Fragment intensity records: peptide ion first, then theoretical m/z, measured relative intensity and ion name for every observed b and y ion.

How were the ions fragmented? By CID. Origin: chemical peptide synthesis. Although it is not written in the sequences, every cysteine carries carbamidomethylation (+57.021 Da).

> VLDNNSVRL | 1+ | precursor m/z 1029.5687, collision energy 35
702.389: 100% <y6+>
898.474: 13% <b8+>
817.416: 5% <y7+>
588.346: 3% <y5+>
387.271: 2% <y3+>
474.303: 1% <y4+>
643.305: 1% <b6+>

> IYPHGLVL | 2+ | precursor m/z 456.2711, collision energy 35
635.388: 100% <y6+>
780.440: 45% <b7+>
390.724: 40% <b7++>
277.155: 31% <b2+>
399.729: 14% <y7++>
681.372: 13% <b6+>
231.170: 11% <y2+>
132.102: 7% <y1+>
798.451: 7% <y7+>
511.266: 6% <b4+>
269.671: 2% <y5++>
318.197: 2% <y6++>
401.276: 2% <y4+>
538.335: 2% <y5+>
568.288: 2% <b5+>
344.254: 1% <y3+>
374.207: 1% <b3+>

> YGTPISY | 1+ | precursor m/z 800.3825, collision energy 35
479.250: 100% <y4+>
619.309: 55% <b6+>
532.277: 34% <b5+>
580.298: 15% <y5+>
637.319: 13% <y6+>
269.113: 5% <y2+>
322.140: 2% <b3+>
419.193: 2% <b4+>

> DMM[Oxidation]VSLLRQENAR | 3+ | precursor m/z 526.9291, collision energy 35
667.316: 100% <b11++>
593.339: 62% <y10++>
443.746: 16% <y7++>
489.242: 16% <y4+>
394.110: 15% <b3+>
387.204: 14% <y6++>
500.288: 11% <y8++>
493.179: 8% <b4+>
617.300: 7% <y5+>
247.075: 6% <b2+>
481.744: 4% <b8++>
580.211: 4% <b5+>
175.119: 3% <y1+>
610.294: 3% <b10++>
245.124: 2% <y4++>
360.199: 2% <y3+>
702.834: 2% <b12++>
806.379: 2% <b7+>
693.295: 1% <b6+>
732.377: 1% <y12++>

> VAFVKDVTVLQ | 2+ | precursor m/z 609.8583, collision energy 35
959.556: 100% <b9+>
1072.640: 70% <b10+>
260.160: 38% <y2+>
759.440: 22% <b7+>
460.277: 20% <y4+>
536.824: 20% <b10++>
524.805: 19% <y9++>
802.467: 13% <y7+>
860.488: 13% <b8+>
901.535: 10% <y8+>
417.250: 8% <b4+>
1048.604: 7% <y9+>
359.229: 5% <y3+>
480.282: 5% <b9++>
318.181: 4% <b3+>
545.345: 4% <b5+>
559.345: 4% <y5+>
674.372: 4% <y6+>
560.324: 3% <y10++>
273.176: 2% <b5++>
660.372: 2% <b6+>

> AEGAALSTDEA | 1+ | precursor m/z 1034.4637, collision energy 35
945.416: 100% <b10+>
816.373: 50% <b9+>
513.267: 25% <b6+>
635.288: 15% <y6+>
600.299: 12% <b7+>
701.346: 7% <b8+>
400.183: 3% <b5+>
522.204: 3% <y5+>
706.325: 2% <y7+>
963.427: 2% <y10+>

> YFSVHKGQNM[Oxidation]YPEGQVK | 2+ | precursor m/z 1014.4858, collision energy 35
657.357: 100% <y6+>
1266.578: 98% <y11+>
762.393: 71% <b6+>
941.433: 70% <b16++>
1371.615: 50% <b11+>
766.370: 49% <y13++>
1394.673: 42% <y12+>
634.298: 39% <b5+>
859.420: 39% <y15++>
891.899: 39% <b15++>
431.261: 32% <y4+>
820.420: 31% <y7+>
932.954: 28% <y16++>
734.838: 24% <b12++>
1597.710: 23% <b13+>
947.473: 22% <b8+>
1061.516: 19% <b9+>
827.870: 16% <b14++>
1081.498: 16% <y9+>
1209.557: 16% <y10+>
967.455: 14% <y8+>
697.840: 13% <y12++>
819.415: 13% <b7+>
1531.732: 13% <y13+>
815.904: 12% <y14++>
1208.552: 10% <b10+>
1468.668: 6% <b12+>
398.171: 4% <b3+>
560.304: 4% <y5+>
799.359: 4% <b13++>
311.139: 3% <b2+>
374.240: 3% <y3+>
541.253: 2% <y9++>
1654.732: 2% <b14+>
605.282: 1% <y10++>
633.793: 1% <y11++>
686.311: 1% <b11++>
1782.790: 1% <b15+>

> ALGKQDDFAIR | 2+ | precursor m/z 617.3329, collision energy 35
525.272: 100% <y9++>
864.421: 95% <y7+>
506.309: 69% <y4+>
736.362: 42% <y6+>
728.357: 37% <b7+>
496.762: 21% <y8++>
581.814: 21% <y10++>
1049.537: 20% <y9+>
498.303: 13% <b5+>
1059.547: 8% <b10+>
359.240: 6% <y3+>
370.245: 6% <b4+>
621.336: 6% <y5+>
875.426: 5% <b8+>
473.735: 4% <b9++>
946.463: 4% <b9+>
288.203: 3% <y2+>
992.516: 3% <y8+>
175.119: 1% <y1+>
185.128: 1% <b2+>
242.150: 1% <b3+>

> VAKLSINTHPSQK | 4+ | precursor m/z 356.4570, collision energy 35
441.917: 100% <y12+++>
418.238: 20% <y11+++>
406.206: 10% <y7++>
562.807: 10% <y10++>
230.132: 8% <y4++>
459.256: 4% <y4+>
462.749: 4% <y8++>
412.292: 3% <b4+>
482.782: 3% <b9++>
506.265: 3% <y9++>
171.113: 2% <b2+>
322.191: 2% <b9+++>
349.185: 2% <y6++>
299.208: 1% <b3+>
306.708: 1% <b6++>
337.845: 1% <y9+++>
426.238: 1% <b12+++>
499.324: 1% <b5+>

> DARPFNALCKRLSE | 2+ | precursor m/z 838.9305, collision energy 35
781.417: 100% <y13++>
765.404: 8% <b13++>
772.374: 8% <b7+>
1334.688: 7% <y11+>
745.898: 3% <y12++>
343.172: 2% <b3+>
587.294: 2% <b5+>
665.346: 2% <b11++>
667.848: 2% <y11++>
976.524: 2% <y8+>
1045.488: 2% <b9+>
504.278: 1% <y4+>
701.337: 1% <b6+>
792.403: 1% <y6+>
885.458: 1% <b8+>
1173.583: 1% <b10+>

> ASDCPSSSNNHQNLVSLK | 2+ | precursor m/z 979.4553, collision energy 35
842.907: 100% <y15++>
762.892: 62% <y14++>
1611.682: 43% <b15+>
1253.660: 27% <y11+>
347.229: 25% <y3+>
938.542: 23% <y8+>
1524.776: 23% <y14+>
900.421: 20% <y16++>
1340.692: 20% <y12+>
673.424: 18% <y6+>
801.483: 18% <y7+>
1285.486: 15% <b12+>
1166.628: 14% <y10+>
446.297: 13% <y4+>
1157.428: 13% <b11+>
1512.613: 13% <b14+>
943.937: 12% <y17++>
1052.585: 12% <y9+>
906.326: 9% <b9+>
1399.529: 9% <b13+>
559.381: 8% <y5+>
806.344: 7% <b15++>
618.219: 6% <b6+>
792.283: 5% <b8+>
849.860: 5% <b16++>
1020.369: 4% <b10+>
1427.724: 4% <y13+>
670.849: 3% <y12++>
705.251: 3% <b7+>
714.365: 3% <y13++>
756.810: 3% <b14++>
1698.714: 3% <b16+>
1811.798: 3% <b17+>
434.134: 2% <b4+>
579.217: 2% <b11++>
700.268: 2% <b13++>
643.247: 1% <b12++>

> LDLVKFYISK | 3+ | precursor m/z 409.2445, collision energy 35
499.308: 100% <y8++>
556.821: 32% <y9++>
442.766: 16% <y7++>
229.118: 14% <b2+>
393.231: 7% <y6++>
347.229: 3% <y3+>
657.361: 3% <y5+>
329.184: 2% <y5++>
342.202: 2% <b3+>
510.292: 2% <y4+>
785.456: 2% <y6+>
234.145: 1% <y2+>
441.271: 1% <b4+>